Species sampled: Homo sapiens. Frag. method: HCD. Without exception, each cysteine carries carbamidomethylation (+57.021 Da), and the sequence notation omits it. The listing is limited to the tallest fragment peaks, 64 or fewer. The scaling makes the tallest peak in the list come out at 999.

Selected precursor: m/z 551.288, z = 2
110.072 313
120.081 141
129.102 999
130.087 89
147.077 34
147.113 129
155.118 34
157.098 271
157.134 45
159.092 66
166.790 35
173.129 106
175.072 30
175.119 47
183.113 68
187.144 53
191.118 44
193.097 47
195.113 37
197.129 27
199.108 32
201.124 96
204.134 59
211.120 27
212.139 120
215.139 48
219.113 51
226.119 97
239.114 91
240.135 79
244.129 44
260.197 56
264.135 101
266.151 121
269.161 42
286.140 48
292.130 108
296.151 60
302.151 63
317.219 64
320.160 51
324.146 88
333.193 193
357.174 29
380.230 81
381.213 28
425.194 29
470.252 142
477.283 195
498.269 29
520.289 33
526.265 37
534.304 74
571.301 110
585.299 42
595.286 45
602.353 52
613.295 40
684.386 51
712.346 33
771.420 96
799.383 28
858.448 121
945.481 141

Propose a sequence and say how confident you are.
  [Carbamyl]-LSSSLTHWK (99%)

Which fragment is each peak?
147.11 [y1], 333.19 [y2], 470.25 [y3], 571.30 [y4], 684.39 [y5], 771.42 [y6], 858.45 [y7], 945.48 [y8], 157.10 [b1], 244.13 [b2], 130.09 [y1-NH3], 226.12 [b2-H2O], 129.10 [a1], 147.08 [internal SS-CO], 173.13 [internal SL-CO], 175.07 [internal SS], 183.11 [internal SL-H2O], 187.14 [internal LT-CO], 197.13 [internal LT-H2O], 201.12 [internal SL], 211.12 [internal TH-CO], 215.14 [internal LT], 239.11 [internal TH], 296.15 [internal HW-CO], 324.15 [internal HW], 425.19 [internal THW], 110.07 [imm. H], 159.09 [imm. W]